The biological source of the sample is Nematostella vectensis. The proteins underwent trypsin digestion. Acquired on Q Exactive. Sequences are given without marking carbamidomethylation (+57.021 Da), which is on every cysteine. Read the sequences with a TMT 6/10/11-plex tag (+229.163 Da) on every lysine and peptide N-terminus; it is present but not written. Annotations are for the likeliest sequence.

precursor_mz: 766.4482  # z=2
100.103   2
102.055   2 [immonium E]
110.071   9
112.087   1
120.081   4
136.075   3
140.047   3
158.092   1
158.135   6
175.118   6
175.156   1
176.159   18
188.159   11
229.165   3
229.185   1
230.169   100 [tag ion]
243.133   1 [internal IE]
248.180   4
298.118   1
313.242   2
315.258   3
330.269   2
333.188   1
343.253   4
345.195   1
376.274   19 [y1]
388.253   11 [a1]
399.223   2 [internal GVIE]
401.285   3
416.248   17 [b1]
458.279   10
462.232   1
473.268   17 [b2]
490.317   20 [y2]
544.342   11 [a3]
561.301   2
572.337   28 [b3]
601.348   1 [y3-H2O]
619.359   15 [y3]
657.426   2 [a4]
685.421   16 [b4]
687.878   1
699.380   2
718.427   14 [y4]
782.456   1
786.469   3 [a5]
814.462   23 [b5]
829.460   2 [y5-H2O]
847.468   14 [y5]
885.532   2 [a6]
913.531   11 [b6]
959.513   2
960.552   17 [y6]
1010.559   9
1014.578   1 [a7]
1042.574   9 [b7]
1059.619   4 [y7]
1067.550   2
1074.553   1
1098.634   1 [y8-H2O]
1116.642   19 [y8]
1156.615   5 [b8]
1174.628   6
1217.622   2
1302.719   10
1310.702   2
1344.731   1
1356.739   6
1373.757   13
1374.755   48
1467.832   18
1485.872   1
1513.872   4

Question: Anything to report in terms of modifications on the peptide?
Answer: The answer is no.

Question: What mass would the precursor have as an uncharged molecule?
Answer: Subtract 1.00728 from the m/z and multiply the result by 2: 1530.882 Da.

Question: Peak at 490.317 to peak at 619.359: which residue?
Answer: The observed gap, 129.042, agrees with the residue mass of glutamate (E), 129.043.

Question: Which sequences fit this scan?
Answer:
1. WGVIEVENK (confidence 0.99)